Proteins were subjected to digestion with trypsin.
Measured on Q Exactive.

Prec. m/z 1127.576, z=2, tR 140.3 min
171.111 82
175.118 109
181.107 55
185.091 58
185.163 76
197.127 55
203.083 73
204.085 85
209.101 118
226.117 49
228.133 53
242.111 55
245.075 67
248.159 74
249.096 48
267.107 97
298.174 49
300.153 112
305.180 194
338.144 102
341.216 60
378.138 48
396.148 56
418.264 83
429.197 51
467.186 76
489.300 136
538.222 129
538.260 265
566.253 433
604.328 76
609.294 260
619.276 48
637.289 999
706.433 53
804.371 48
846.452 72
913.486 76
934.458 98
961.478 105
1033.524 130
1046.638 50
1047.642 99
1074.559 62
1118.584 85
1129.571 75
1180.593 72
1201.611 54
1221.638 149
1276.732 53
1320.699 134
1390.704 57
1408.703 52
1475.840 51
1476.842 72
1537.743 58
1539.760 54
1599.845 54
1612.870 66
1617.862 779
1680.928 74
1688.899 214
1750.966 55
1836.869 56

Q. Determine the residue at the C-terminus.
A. That is lysine (K).

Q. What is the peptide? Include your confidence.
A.
1. VAEEHAPSIVFIDEIDAIGTK (very likely)

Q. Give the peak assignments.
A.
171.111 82 b(2)
175.118 109 n/a
181.107 55 int(HA-CO)
185.091 58 int(PS)
185.163 76 n/a
197.127 55 n/a
203.083 73 n/a
204.085 85 n/a
209.101 118 int(HA)
226.117 49 n/a
228.133 53 n/a
242.111 55 n/a
245.075 67 int(DE)
248.159 74 y(2)
249.096 48 int(EH-H2O)
267.107 97 int(EH)
298.174 49 int(PSI)
300.153 112 b(3)
305.180 194 y(3)
338.144 102 int(EHA)
341.216 60 n/a
378.138 48 int(EEH-H2O)
396.148 56 int(EEH)
418.264 83 y(4)
429.197 51 b(4)
467.186 76 int(AEEH)
489.300 136 y(5)
538.222 129 n/a
538.260 265 a(5)
566.253 433 b(5)
604.328 76 y(6)
609.294 260 a(6)
619.276 48 b(6)-H2O
637.289 999 b(6)
706.433 53 n/a
804.371 48 n/a
846.452 72 y(8)
913.486 76 y(17)^2+
934.458 98 b(9)
961.478 105 y(9)
1033.524 130 b(10)
1046.638 50 n/a
1047.642 99 n/a
1074.559 62 y(10)
1118.584 85 n/a
1129.571 75 n/a
1180.593 72 b(11)
1201.611 54 n/a
1221.638 149 y(11)
1276.732 53 n/a
1320.699 134 y(12)
1390.704 57 b(13)-H2O
1408.703 52 b(13)
1475.840 51 n/a
1476.842 72 n/a
1537.743 58 b(14)
1539.760 54 n/a
1599.845 54 y(15)-H2O
1612.870 66 n/a
1617.862 779 y(15)
1680.928 74 n/a
1688.899 214 y(16)
1750.966 55 n/a
1836.869 56 n/a